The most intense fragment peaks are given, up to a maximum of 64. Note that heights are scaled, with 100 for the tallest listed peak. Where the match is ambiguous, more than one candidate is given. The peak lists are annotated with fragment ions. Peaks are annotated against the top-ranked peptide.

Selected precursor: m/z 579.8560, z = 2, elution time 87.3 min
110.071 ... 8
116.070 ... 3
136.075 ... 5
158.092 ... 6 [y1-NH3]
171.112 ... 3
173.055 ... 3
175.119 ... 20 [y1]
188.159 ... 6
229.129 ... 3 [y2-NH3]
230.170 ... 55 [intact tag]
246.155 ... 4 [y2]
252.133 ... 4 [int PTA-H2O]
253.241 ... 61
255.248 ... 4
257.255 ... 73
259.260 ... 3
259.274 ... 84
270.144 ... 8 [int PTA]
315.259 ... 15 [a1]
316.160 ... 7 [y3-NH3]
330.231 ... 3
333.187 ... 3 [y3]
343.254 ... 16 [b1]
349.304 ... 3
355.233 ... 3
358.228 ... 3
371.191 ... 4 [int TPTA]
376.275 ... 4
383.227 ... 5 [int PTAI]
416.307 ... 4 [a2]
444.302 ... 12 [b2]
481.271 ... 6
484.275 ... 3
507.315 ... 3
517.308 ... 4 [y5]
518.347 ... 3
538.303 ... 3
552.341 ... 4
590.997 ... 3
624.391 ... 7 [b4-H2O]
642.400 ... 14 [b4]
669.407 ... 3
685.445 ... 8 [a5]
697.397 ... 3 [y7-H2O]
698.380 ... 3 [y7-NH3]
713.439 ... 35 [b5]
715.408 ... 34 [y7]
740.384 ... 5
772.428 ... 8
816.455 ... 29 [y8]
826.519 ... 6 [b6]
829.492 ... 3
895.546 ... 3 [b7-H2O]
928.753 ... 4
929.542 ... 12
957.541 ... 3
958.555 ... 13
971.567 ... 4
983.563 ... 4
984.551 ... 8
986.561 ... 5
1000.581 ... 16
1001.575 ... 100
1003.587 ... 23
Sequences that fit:
1. (tmt)-LTPTAISAR 99%
Mods: a TMT 6/10/11-plex tag on the N-terminus
Chemical formula: C48[13C]4H92N13[15N]O15
Precursor error: +0.3 ppm
Explained intensity: 38%
Cleavages seen: 7 of 8
Taxon: Mytilus galloprovincialis

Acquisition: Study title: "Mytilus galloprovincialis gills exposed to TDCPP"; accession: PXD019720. This sample is of Mytilus galloprovincialis origin. Sample details: run type: fraction series; material: gills; mixed conditions: control, solvent control (acetone) and TDCPP 10 µg/L at 7 and 28 days; extract: high pH reversed-phase peptide fraction; fraction: fraction 7. Enzyme used for proteolysis: trypsin. The mass spectrometer used for acquisition was LTQ Orbitrap Elite.